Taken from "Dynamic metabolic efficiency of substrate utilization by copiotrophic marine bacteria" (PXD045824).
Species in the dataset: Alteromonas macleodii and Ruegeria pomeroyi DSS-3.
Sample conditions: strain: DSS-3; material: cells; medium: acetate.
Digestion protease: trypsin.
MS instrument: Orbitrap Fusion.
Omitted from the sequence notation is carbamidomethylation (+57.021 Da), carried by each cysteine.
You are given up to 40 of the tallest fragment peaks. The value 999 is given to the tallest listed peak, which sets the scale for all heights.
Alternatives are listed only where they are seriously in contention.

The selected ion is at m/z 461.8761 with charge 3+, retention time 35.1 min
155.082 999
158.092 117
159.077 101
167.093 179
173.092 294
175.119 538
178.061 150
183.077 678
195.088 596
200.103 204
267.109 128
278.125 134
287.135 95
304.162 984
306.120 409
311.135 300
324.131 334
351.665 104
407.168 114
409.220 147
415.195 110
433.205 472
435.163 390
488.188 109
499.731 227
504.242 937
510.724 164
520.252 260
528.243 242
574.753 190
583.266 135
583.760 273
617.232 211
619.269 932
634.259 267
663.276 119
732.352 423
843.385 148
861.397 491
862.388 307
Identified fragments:
y1: 175.119
y2: 304.162
y3: 433.205
y4: 504.242
y5: 619.269
y6: 732.352
y7: 861.397
y8²⁺: 499.731
y9²⁺: 528.243
y1-NH3: 158.092
y2-NH3: 287.135
y3-H2O: 415.195
y7-H2O: 843.385
y10-H2O²⁺: 583.266
y10-NH3²⁺: 583.760
b2-H2O: 183.077
b3-H2O: 311.135
b6-H2O: 634.259
a2: 173.092
int GH-CO: 167.093
int GH: 195.088
int AQ: 200.103
int HE: 267.109
int GHE-H2O: 306.120
int GHE: 324.131
Proposed sequence: EAQGHEIDAEER (almost certain)
Chemical formula: C55H86N18O24
Mass error: +0.2 ppm
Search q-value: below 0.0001
Organism: Ruegeria pomeroyi
Observed mass: 1382.606 Da
Order not fixed by the main ion series: E1-Q3